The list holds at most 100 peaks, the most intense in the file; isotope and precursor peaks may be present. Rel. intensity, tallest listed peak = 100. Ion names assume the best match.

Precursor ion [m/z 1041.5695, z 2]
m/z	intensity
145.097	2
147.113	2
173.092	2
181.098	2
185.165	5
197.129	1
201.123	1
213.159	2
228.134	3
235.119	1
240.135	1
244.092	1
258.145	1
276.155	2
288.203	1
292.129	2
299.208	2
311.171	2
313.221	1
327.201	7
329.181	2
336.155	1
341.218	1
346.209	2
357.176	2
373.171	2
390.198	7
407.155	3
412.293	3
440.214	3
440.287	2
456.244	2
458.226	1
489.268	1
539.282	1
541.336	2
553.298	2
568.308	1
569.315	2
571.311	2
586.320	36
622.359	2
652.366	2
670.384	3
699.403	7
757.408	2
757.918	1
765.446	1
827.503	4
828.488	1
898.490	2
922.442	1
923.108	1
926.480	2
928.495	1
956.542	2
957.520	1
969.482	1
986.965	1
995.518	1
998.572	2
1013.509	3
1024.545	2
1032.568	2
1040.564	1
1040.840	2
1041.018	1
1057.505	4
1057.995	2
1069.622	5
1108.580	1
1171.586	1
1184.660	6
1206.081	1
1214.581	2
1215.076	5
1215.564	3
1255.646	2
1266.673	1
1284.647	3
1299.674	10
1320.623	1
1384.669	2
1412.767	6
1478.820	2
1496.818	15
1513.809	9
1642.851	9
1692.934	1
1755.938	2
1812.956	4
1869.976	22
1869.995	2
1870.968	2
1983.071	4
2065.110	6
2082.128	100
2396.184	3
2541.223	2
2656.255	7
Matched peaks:
y1 +K: 147.113
y2 +E: 276.155
y3 +N: 390.198
y4 +V: 489.268
y5 +P: 586.320
y6 +L: 699.403
y7 +K: 827.503
y8 +E: 956.542
y9 +L: 1069.622
y10 +D: 1184.660
y11 +D: 1299.674
y12 +L: 1412.767
y13 +T: 1513.809
y13++: 757.408
y14 +E: 1642.851
y15 +L: 1755.938
y16 +G: 1812.956
y17 +G: 1869.976
y18 +I: 1983.071
b2 +VI: 213.159
b4 +GG: 327.201
b5 +L: 440.287
b7 +ET: 670.384
b9 +LD: 898.490
b10 +D: 1013.509
b12 +LE: 1255.646
b14 +KL: 1496.818
b16 +PV: 1692.934
y2-H2O: 258.145
y3-NH3: 373.171
y5-H2O: 568.308
y17-H2O++: 926.480
b7-H2O: 652.366
b8-H2O: 765.446
b11-H2O: 1108.580
b14-H2O: 1478.820
a2: 185.165
a4: 299.208
a5: 412.293
p-H2O++: 1032.568
p: 2082.128
internal PV: 197.129
internal IGG: 228.134
internal NE: 244.092
internal PVN: 311.171
internal IGGL: 341.218
internal GGLE: 357.176
internal PVNE: 440.214
y17 isotope: 1870.968
Assignment: VIGGLETLDDLEKLPVNEK (prob. 0.99)
Modifications: none
Calculated mass: 2081.1256 Da
Share of listed intensity explained: 76%
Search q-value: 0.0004
Taxon: Nematostella vectensis
Observed mass: 2081.124 Da
Order not shown by the fragments: none

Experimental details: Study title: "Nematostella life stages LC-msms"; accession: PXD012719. Origin (species): Nematostella vectensis. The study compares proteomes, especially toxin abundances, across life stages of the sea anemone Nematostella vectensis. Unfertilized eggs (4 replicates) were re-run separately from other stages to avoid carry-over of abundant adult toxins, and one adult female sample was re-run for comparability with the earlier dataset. Cleavage enzyme: trypsin. Run on Q Exactive. These are deconvoluted peaks, so an ion of higher charge, the precursor included, can appear at its 1+ m/z.